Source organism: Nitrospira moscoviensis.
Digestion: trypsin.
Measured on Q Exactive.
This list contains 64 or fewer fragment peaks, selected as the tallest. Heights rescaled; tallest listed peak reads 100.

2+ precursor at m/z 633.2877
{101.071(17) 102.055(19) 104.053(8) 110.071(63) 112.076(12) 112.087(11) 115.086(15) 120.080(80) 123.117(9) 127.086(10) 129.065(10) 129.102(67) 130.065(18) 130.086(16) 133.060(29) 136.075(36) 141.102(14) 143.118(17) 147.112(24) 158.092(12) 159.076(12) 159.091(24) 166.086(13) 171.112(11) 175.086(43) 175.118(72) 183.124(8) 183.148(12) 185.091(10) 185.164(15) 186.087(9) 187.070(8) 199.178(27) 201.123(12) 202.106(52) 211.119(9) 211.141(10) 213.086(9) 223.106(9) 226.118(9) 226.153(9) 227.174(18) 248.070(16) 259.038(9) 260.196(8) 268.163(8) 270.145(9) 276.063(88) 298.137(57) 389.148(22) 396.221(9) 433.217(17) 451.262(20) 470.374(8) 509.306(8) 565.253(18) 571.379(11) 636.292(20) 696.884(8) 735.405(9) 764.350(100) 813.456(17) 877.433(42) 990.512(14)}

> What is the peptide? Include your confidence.
DC[+57.0215]LLGAAGMMAR - 0.90

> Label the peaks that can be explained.
y8 at 764.350; b2 at 276.063; y1 at 175.118; y9 at 877.433; b3 at 389.148; y6 at 636.292; y5 at 565.253; a2 at 248.070; y10 at 990.512; y1-17 at 158.092; immonium R-17 at 112.087; immonium M at 104.053

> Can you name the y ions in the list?
y1, y5, y6, y8, y9 and y10.

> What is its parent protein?
Cobyrinate a,c-diamide synthase (cbiA, A0A0K2GBA6), residues 381 to 392.